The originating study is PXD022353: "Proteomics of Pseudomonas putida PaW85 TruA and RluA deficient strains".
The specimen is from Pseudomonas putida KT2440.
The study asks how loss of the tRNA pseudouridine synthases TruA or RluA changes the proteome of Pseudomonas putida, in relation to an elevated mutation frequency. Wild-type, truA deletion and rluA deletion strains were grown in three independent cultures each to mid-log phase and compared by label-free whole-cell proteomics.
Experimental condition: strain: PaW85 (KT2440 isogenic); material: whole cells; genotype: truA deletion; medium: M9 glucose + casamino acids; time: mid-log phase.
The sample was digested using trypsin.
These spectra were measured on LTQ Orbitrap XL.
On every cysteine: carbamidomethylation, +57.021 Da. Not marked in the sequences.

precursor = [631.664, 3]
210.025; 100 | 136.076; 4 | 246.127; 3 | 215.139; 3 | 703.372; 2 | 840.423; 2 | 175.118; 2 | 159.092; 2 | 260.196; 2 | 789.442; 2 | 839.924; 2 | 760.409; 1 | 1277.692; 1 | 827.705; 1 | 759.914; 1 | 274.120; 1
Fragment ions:
260.196  y2
703.372  y12 2+
759.914  y13 2+
839.924  y14 2+
215.139  b2
760.409  y13 2+ M+1
840.423  y14 2+ M+1
Putative peptide: LTCIEGDVFEALRELK, probable
Modified residues: only the fixed ones
Elemental formula: C83H137N21O27S
Intensity explained: 11%
Backbone bonds with an ion: 4 of 15
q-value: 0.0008
Taxon: Pseudomonas putida
Observed mass: 1891.970 Da
Residues whose order the peaks leave open: L1-T2, E5-E14, L15-K16